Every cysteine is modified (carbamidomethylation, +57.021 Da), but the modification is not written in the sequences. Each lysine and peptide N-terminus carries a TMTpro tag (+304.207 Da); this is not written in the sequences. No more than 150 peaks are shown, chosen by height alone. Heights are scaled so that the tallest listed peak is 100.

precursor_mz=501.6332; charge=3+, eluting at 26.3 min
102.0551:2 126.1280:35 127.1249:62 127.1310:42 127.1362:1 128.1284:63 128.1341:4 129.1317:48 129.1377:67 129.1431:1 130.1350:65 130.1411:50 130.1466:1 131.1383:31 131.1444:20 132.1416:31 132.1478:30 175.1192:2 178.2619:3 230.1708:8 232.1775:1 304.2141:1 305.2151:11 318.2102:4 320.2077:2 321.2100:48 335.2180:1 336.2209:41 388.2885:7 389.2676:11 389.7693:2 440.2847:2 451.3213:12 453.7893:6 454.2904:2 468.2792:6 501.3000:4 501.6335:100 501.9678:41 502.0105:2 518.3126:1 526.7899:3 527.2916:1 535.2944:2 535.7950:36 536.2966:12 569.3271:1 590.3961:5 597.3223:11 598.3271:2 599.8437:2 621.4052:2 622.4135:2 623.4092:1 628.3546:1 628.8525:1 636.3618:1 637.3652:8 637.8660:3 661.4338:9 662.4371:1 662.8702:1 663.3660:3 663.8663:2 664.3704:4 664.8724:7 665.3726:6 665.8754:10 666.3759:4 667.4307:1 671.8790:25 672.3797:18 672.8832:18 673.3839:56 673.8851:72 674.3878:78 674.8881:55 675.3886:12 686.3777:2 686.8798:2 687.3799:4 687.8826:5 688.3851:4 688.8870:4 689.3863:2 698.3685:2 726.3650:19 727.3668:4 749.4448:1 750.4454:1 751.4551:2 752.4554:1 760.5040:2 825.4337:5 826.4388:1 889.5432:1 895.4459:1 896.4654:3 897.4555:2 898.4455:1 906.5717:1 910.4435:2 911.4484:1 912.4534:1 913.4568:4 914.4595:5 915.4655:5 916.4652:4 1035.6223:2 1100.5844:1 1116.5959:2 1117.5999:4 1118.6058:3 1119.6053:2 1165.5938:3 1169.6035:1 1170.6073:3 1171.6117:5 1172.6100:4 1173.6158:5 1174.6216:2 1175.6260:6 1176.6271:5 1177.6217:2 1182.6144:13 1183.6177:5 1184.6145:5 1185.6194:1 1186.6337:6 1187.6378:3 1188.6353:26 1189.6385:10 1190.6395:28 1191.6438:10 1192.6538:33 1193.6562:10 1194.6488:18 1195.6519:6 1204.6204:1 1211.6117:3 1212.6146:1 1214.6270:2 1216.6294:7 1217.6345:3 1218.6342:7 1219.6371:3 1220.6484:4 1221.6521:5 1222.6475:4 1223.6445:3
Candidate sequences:
1. YEEVARK: 90%
Calculated monoisotopic mass: 1501.8750 Da
Error: +1.9 ppm
Matched intensity: 48%
Bonds covered: 6 of 6
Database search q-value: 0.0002
Precursor neutral mass: 1501.878 Da
Ion assignments: 102.0551 Imm-E, 126.1280 reporter ion, 127.1249 reporter ion, 127.1310 reporter ion, 127.1362 reporter ion, 128.1284 reporter ion, 128.1341 reporter ion, 129.1317 reporter ion, 129.1377 reporter ion, 129.1431 reporter ion, 130.1350 reporter ion, 130.1411 reporter ion, 130.1466 reporter ion, 131.1383 reporter ion, 131.1444 reporter ion, 132.1416 reporter ion, 132.1478 reporter ion, 304.2141 y(2) 2+, 305.2151 tag ion, 389.2676 y(4) 2+, 389.7693 y(4) 2+ isotope, 440.2847 a(1), 451.3213 y(1), 453.7893 y(5) 2+, 454.2904 y(5) 2+ isotope, 468.2792 b(1), 501.6335 parent 3+, 501.9678 parent 3+ isotope, 518.3126 y(6) 2+, 526.7899 b(6) 2+, 527.2916 b(6) 2+ isotope, 569.3271 a(2), 590.3961 y(2)-NH3, 597.3223 b(2), 598.3271 b(2) isotope, 661.4338 y(3)-NH3, 662.4371 y(3)-NH3 isotope, 698.3685 a(3), 726.3650 b(3), 727.3668 b(3) isotope, 760.5040 y(4)-NH3, 825.4337 b(4), 826.4388 b(4) isotope, 889.5432 y(5)-NH3, 896.4654 b(5), 906.5717 y(5), 1035.6223 y(6)

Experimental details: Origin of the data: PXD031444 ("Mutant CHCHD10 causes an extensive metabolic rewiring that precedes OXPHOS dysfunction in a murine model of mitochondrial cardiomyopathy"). The analysed material came from Mus musculus. Sample details: material: heart. The proteins underwent trypsin digestion. The mass spectrometer used was Orbitrap Fusion Lumos, with HCD as the fragmentation method.